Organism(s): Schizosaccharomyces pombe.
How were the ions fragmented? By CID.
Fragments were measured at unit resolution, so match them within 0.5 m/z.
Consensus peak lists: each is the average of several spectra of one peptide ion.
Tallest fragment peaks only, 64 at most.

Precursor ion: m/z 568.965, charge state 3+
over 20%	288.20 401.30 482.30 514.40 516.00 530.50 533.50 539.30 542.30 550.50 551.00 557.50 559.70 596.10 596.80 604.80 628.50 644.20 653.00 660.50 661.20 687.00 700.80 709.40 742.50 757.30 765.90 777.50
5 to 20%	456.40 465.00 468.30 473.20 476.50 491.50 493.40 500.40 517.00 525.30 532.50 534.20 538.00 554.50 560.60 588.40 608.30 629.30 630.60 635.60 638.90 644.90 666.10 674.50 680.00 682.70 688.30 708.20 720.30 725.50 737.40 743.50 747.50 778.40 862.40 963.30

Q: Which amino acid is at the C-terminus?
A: R = arginine.

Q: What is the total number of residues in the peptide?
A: Length: 14 residues.

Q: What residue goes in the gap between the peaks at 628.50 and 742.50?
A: The peaks are 114.00 apart, matching asparagine (N) with residue mass 114.04.

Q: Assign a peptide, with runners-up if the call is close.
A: DRLDGYGWNNLILR
Probability: 0.99
Competing matches: nothing close

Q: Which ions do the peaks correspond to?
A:
m/z 288.20: y2
m/z 401.30: y3
m/z 465.00: y7++
m/z 482.30: b8++ or b4-H2O
m/z 493.40: y8++
m/z 514.40: y4
m/z 539.30: b9++ or b5-H2O
m/z 628.50: y5
m/z 653.00: b11++
m/z 661.20: y11++
m/z 709.40: b12++
m/z 720.30: b6
m/z 725.50: y6-NH3
m/z 742.50: y6
m/z 743.50: y6 isotope
m/z 765.90: b13++

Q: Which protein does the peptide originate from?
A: Eukaryotic translation initiation factor 3 subunit G (tif35, P78795), residues 261 to 274.

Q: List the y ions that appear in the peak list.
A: y2, y3, y4, y5, y6, y7, y8 and y11.